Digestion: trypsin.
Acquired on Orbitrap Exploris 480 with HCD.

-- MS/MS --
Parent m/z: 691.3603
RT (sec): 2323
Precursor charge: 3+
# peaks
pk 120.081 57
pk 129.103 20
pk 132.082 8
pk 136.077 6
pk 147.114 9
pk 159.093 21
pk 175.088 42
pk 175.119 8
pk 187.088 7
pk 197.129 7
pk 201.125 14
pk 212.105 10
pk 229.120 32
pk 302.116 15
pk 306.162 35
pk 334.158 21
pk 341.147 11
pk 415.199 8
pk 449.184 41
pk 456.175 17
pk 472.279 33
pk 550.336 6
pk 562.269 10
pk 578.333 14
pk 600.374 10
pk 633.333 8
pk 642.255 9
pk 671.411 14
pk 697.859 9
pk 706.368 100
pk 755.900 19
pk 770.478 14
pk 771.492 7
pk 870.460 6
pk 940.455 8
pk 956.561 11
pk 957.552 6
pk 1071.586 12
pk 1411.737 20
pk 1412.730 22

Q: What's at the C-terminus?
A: Lysine, written K.

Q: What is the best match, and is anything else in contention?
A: FWDLVPNEDWVAKPVEK (very high, 99%)

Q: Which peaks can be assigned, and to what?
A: immonium F = 120.081, y1-H2O = 129.103, y1 = 147.114, immonium W = 159.093, VP internal = 197.129, DL-CO internal = 201.125, PN internal = 212.105, DL internal = 229.120, WD internal = 302.116, a2 = 306.162, b2 = 334.158, PNE internal = 341.147, WDL internal = 415.199, b3 = 449.184, PNED internal = 456.175, y4 = 472.279, b4 = 562.269, y5 = 600.374, PNEDW internal = 642.255, y6 = 671.411, y12-NH3++ = 697.859, y12++ = 706.368, y13++ = 755.900, y7 = 770.478, y8 = 956.561, y9 = 1071.586, y12 = 1411.737, y12 isotope = 1412.730

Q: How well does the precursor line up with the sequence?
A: The mass error is +8.5 ppm, as the calculated m/z is 691.3544.

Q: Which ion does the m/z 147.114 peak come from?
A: That's y1 at m/z 147.114, in other words the last residue (K), charge 1+.

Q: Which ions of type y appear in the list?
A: y1, y4, y5, y6, y7, y8, y9, y12 and y13.